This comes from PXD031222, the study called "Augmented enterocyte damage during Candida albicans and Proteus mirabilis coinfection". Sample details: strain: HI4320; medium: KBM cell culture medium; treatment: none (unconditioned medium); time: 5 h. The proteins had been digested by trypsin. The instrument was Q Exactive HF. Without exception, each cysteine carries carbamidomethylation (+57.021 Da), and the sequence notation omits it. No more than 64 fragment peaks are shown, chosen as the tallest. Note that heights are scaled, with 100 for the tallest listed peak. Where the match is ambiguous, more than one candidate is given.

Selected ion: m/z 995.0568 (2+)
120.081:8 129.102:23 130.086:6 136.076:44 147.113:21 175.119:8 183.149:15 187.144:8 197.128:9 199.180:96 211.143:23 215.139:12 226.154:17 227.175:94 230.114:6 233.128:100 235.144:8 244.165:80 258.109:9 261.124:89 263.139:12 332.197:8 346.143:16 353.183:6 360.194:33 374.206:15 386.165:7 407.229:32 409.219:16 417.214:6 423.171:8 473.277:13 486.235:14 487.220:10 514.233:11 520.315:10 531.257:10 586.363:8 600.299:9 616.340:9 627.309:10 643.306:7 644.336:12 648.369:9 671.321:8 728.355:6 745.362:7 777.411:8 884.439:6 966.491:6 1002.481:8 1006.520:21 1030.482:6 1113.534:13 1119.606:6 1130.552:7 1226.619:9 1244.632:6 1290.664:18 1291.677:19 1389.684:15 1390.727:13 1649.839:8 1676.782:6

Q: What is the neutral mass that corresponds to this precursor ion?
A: In daltons, 1988.099, from (m/z − 1.00728) × 2.

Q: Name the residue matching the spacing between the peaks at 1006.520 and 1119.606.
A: Measured gap 113.086 versus residue mass 113.084: a match to leucine or isoleucine (L/I).

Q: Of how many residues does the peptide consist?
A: Peptide length = 17 residues.

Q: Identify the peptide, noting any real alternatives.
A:
- ILLPYVGNLTQEQLYPK: 99%

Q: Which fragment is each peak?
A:
129.102  y1-H2O
130.086  y1-NH3
136.076  Y immonium
147.113  y1
199.180  a2
226.154  y2-H2O
227.175  b2
244.165  y2
360.194  internal PYV
374.206  internal LPY
386.165  internal QEQ
407.229  y3
417.214  internal PYVG
473.277  internal LPYV
520.315  y4
531.257  internal PYVGN
644.336  internal PYVGNL
648.369  y5
777.411  y6
1006.520  y8
1119.606  y9
1290.664  y11
1291.677  y11 isotope
1649.839  y14

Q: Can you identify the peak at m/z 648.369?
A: m/z 648.369 is due to y5, that is, the last 5 residues (QLYPK), charge 1+.

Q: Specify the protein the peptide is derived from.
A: YjjI family glycine radical enzyme (PMI2509, B4EWX7, Proteus mirabilis), residues 122 to 138.